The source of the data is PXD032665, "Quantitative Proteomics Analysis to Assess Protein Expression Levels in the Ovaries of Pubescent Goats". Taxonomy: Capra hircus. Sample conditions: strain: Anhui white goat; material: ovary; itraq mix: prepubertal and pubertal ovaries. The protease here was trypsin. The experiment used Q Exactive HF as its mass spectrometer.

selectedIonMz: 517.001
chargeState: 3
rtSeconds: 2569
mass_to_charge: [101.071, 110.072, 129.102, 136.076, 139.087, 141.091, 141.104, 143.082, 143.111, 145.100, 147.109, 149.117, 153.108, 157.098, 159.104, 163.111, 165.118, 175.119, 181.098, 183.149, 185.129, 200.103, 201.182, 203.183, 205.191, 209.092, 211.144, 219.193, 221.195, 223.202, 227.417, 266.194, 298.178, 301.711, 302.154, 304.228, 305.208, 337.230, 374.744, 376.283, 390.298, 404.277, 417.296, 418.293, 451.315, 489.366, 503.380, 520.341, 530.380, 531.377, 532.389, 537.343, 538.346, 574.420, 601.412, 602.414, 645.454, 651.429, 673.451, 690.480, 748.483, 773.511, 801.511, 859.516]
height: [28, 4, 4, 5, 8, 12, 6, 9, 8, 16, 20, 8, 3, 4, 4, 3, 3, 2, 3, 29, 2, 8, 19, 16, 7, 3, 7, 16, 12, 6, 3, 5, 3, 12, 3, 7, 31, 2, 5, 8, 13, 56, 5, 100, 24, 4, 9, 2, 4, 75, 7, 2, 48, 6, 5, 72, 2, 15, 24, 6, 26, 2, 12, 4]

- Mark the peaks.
  * 451.315 = y1
* 538.346 = y2
* 651.429 = y3
* 748.483 = y4
* 374.744 = y4(2+)
* 418.293 = b1
* 531.377 = b2
* 602.414 = b3
* 673.451 = b4
* 801.511 = b5
* 520.341 = y2-18
* 859.516 = y5-17
* 390.298 = a1
* 503.380 = a2
* 574.420 = a3
* 645.454 = a4
* 773.511 = a5
* 143.082 = internal AA
* 183.149 = internal PL-28
* 200.103 = internal AQ
* 211.144 = internal PL
* 101.071 = Q immonium
* 305.208 = whole tag

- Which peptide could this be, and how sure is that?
  (itraq8)-LLAAQPLSK(itraq8)
Match probability: 0.99
Close rivals: none